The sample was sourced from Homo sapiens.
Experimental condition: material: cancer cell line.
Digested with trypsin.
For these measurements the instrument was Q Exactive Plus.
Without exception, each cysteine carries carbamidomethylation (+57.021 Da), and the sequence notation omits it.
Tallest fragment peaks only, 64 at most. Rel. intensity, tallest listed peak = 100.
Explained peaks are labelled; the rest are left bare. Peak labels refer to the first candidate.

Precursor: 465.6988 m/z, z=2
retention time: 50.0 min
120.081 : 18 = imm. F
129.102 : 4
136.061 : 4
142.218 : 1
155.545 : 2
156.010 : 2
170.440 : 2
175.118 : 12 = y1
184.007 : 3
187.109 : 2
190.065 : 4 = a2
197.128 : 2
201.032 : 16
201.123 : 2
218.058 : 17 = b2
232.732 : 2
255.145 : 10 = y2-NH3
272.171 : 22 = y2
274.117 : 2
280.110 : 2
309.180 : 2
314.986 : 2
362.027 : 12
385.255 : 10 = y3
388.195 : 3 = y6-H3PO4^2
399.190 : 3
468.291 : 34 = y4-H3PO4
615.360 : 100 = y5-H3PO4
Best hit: GCFT[+79.9663]LPR
Probability correct: 0.99
Not ruled out: none in contention
Mods: phosphorylation on T4
Formula: C37H60N11O13PS
Calculated monoisotopic mass: 929.3830 Da
Precursor error: +0.0 ppm
Bond coverage: 4 of 6
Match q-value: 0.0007
Protein: Segment polarity protein dishevelled homolog DVL-3 (DVL3, Q92997)
Residues: 343-349
Taxon: Homo sapiens
Measured neutral mass: 929.383 Da
Stretches of unproven order: G1-C2, F3-T4